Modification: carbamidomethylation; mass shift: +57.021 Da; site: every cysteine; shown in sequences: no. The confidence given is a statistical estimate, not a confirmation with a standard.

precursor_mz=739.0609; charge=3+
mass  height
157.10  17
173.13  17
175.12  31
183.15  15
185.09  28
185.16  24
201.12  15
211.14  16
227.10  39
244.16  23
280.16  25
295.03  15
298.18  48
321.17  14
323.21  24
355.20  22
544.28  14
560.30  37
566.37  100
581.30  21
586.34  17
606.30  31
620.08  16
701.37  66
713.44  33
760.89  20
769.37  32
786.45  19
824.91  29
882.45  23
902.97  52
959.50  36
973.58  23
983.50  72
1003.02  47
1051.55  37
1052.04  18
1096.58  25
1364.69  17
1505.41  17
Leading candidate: IPSLGVQGVMHLTLYCSALR, probability 99%
PTMs: only the fixed ones
Chemical formula: C98H163N27O27S2
Calculated monoisotopic mass: 2214.1653 Da
Precursor error: -2.0 ppm
Protein match: FAST kinase domain-containing protein 5, mitochondrial (FASTKD5, Q7L8L6)
Protein positions: 385-404
Residues whose order the peaks leave open: G5-V6, G8-V9, M10-H11, C16-L19
Annotation:
157.10  internal-GV
173.13  internal-SL-CO
175.12  y1
183.15  a2
185.09  internal-PS
201.12  internal-SL
211.14  b2
280.16  b3-H2O
298.18  b3
355.20  internal-PSLG
560.30  b11++
606.30  y5
701.37  y19+++
760.89  y13++
769.37  y6
824.91  y14++
882.45  y7
902.97  y16++
959.50  y17++
983.50  y8
1003.02  y18++
1051.55  y19++
1052.04  y19++ 13C
1096.58  y9
1364.69  y11

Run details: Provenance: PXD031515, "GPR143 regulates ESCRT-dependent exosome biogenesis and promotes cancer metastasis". Origin (species): Homo sapiens. Measurements were performed with Q Exactive as the instrument.